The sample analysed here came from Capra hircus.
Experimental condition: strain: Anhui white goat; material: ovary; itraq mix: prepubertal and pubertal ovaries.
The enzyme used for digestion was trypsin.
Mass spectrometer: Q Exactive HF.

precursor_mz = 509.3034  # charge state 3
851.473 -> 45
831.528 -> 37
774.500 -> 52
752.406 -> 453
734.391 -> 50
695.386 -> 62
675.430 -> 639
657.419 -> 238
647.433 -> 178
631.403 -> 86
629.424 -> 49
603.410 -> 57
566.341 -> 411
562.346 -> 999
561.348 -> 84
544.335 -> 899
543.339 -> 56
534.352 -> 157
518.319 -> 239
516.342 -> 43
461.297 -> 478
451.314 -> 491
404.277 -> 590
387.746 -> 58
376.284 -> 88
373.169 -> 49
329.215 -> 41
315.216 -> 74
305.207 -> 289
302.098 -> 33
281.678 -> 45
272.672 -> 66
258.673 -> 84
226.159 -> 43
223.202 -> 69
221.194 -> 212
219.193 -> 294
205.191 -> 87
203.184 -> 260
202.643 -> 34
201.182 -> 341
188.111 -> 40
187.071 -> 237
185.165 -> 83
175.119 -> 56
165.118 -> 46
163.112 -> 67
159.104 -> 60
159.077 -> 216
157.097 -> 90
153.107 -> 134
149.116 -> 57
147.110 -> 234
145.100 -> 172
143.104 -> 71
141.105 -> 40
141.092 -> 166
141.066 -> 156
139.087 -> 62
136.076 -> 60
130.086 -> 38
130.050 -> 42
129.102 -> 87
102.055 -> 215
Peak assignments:
Imm-E	102.055
VG-28 internal	129.102
GT-18 internal	141.066
VG internal	157.097
GT internal	159.077
GE internal	187.071
y1^2+	226.159
GED internal	302.098
a1	376.284
b1	404.277
y1	451.314
b2	461.297
a3	534.352
b3-18	544.335
b3	562.346
y2	566.341
a4	647.433
b4-18	657.419
b4	675.430
y3	695.386
y4-18	734.391
y4	752.406
b5	774.500
b6	831.528
y5	851.473
Best candidate: [+304.2054]-VGTLVGEDK[+304.2054]
Probability correct: 99%
Other contenders: none found
Mods: an iTRAQ 8-plex tag on the N-terminus and an iTRAQ 8-plex tag on K9
Molecular formula: C53[13C]14H116N16[15N]2O21
Calculated mass: 1524.8973 Da
Error: -5.8 ppm
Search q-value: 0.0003
From protein: NADH dehydrogenase [ubiquinone] 1 alpha subcomplex subunit 12 (NDUFA12, A0A8C2RSE0)
Protein positions: 111-119
Measured neutral mass: 1524.888 Da
Stretches of unproven order: none